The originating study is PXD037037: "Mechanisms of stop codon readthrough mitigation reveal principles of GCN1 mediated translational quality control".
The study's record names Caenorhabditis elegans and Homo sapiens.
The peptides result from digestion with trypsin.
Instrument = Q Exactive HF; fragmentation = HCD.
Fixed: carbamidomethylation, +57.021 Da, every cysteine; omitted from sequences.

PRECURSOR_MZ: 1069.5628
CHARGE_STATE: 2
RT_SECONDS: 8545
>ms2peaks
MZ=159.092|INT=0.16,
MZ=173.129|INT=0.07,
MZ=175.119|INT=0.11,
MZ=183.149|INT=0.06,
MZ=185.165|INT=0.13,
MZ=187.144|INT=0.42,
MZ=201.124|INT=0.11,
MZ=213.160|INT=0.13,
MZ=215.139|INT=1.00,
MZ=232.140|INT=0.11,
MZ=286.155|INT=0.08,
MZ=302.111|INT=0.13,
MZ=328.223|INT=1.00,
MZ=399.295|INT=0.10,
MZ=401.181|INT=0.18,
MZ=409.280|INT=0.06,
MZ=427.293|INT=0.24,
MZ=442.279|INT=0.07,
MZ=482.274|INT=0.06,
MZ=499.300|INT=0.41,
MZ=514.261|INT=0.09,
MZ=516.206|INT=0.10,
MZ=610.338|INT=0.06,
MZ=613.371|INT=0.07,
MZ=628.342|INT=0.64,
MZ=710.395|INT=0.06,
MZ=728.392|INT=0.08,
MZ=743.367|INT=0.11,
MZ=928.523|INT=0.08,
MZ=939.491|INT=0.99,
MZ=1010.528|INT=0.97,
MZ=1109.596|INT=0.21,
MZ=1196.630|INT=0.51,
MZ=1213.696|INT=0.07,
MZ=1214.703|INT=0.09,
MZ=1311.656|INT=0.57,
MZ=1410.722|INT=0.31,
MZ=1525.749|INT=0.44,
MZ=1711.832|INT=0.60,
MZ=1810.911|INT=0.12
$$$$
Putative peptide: TILVWDVDSVAPVDEGPIGR
Match probability: 99%
Close rivals: none
Elemental formula: C96H152N24O31
Theoretical neutral mass: 2137.1055 Da
Mass error: +2.6 ppm
Intensity explained: 95%
Cleavages seen: 16 of 19
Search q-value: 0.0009
Organism: Caenorhabditis elegans
Precursor neutral mass: 2137.111 Da
Peaks accounted for: 159.09 = imm. W, 175.12 = y_1, 185.17 = internal LV-CO, 187.14 = a_2, 213.16 = internal LV, 215.14 = b_2, 232.14 = y_2, 286.16 = internal VW, 302.11 = internal WD, 328.22 = b_3, 399.30 = a_4, 401.18 = internal VWD, 409.28 = b_4-H2O, 427.29 = b_4, 442.28 = y_4, 482.27 = y_5-NH3, 499.30 = y_5, 516.21 = internal WDVD, 610.34 = y_6-H2O, 613.37 = b_5, 628.34 = y_6, 710.40 = b_6-H2O, 728.39 = b_6, 743.37 = y_7, 939.49 = y_9, 1010.53 = y_10, 1109.60 = y_11, 1196.63 = y_12, 1311.66 = y_13, 1410.72 = y_14, 1525.75 = y_15, 1711.83 = y_16, 1810.91 = y_17